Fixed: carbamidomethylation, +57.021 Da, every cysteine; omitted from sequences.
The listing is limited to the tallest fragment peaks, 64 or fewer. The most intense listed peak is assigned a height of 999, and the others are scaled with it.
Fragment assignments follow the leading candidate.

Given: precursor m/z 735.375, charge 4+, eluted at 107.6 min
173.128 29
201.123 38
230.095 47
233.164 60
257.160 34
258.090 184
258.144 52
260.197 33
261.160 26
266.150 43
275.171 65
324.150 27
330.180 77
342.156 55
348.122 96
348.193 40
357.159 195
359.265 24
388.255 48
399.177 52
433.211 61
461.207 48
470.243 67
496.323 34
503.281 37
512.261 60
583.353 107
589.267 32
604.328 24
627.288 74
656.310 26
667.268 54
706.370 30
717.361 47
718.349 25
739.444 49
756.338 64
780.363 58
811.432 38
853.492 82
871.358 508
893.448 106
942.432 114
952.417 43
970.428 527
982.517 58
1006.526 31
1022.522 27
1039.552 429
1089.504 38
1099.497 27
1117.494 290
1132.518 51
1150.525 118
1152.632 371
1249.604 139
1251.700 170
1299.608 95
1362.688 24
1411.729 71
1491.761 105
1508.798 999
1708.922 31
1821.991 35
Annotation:
260.197	y2 +IK
359.265	y3 +V
496.323	y4 +H
583.353	y5 +S
739.444	y7 +GV
853.492	y8 +N
982.517	y9 +E
1039.552	y10 +G
1152.632	y11 +L
1251.700	y12 +V
1411.729	y13 +C
706.370	y13^2
1508.798	y14 +P
811.432	y15^2 +L
1708.922	y16 +S
1821.991	y17 +L
342.156	b3 +GFH
399.177	b4 +G
512.261	b5 +I
627.288	b6 +D
756.338	b7 +E
871.358	b8 +D
970.428	b9 +V
1117.494	b10 +F
1022.522	y10-NH3
1491.761	y14-NH3
324.150	b3-H2O
952.417	b9-H2O
1099.497	b10-H2O
1299.608	b12-H2O
942.432	a9
1089.504	a10
173.128	internal LS-CO
201.123	internal LS
230.095	internal PC-CO
233.164	internal FL-CO
258.090	internal PC
261.160	internal FL
330.180	internal FLS-H2O
348.193	internal FLS
357.159	internal PCV
470.243	internal LPCV
656.310	internal PCVLGE
Shortlist:
* GFHGIDEDVFLSLPCVLGENGVSHVIK, probability 0.99
Mods: only the fixed ones | Formula: C132H204N34O40S | Monoisotopic mass: 2937.4695 Da | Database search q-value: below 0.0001 | Stretches of unproven order: G1-H3, G21-V22, I26-K27

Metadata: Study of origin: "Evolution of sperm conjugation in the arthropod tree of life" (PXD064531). Sample details: organism: Cuerna striata; material: spermatostyles (pooled from several males); extract: SDS-PAGE gel slice, in-gel tryptic digest; fraction: gel slice 3. The proteins were cleaved with trypsin. Instrument for these spectra: Orbitrap Fusion Lumos.